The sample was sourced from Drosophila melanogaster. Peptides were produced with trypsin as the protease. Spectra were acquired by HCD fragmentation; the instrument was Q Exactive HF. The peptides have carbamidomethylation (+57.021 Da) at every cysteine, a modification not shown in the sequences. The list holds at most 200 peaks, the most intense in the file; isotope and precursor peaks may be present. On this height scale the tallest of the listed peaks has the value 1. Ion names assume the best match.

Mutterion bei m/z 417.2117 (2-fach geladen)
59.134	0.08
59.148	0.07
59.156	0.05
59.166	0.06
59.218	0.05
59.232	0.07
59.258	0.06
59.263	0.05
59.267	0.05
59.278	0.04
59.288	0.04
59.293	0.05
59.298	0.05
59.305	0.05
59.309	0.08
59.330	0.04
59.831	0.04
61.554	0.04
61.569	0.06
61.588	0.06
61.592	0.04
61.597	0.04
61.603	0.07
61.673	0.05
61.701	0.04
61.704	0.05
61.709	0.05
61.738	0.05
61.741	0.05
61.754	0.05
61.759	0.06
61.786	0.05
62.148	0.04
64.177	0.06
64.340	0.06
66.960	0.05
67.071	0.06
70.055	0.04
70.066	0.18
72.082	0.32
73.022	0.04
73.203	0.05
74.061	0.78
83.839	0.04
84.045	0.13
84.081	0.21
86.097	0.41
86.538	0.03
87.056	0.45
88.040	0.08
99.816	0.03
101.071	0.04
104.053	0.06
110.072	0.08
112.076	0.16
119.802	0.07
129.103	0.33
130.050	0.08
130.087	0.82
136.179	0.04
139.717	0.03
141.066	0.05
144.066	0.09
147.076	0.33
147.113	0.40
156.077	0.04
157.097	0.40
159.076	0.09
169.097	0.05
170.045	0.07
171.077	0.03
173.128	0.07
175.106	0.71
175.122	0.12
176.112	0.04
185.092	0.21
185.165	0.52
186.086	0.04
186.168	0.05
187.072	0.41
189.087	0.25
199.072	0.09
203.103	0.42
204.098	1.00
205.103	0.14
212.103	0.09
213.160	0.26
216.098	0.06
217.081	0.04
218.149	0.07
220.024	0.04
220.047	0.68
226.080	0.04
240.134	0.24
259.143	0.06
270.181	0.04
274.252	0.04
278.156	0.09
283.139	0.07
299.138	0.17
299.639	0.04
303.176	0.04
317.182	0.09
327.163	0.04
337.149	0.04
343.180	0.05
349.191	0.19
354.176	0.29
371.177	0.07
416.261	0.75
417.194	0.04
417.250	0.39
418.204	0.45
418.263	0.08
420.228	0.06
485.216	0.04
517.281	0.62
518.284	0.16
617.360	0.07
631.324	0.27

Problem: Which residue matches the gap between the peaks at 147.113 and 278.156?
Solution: That is a gap of 131.043, so it matches methionine (M) (residue mass 131.040).

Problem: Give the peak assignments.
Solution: y1 +K (147.113) | y2 +M (278.156) | y3 +A (349.191) | y4 +A (420.228) | y5 +P (517.281) | y5^2 (259.143) | y6 +N (631.324) | b2 +TT (203.103) | y1-H2O (129.103) | y1-NH3 (130.087) | b2-H2O (185.092) | b3-H2O (299.138) | a1 (74.061) | a2 (175.106) | internal-PAA (240.134) | internal-NPA (283.139) | internal-NPAA (354.176) | internal-PAAM (371.177) | Imm-P (70.066) | Imm-K-NH3 (84.081) | Imm-N (87.056) | Imm-M (104.053) | y5 M+1 (518.284)

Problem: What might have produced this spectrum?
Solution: TTNPAAMK
Certainty: 99%

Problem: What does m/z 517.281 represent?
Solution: The ion observed at m/z 517.281 is y5. It represents the last 5 residues (PAAMK), charge 1+.

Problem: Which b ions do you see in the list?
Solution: b2.

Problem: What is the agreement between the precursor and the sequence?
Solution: Expected m/z 417.2129; deviation -2.9 ppm.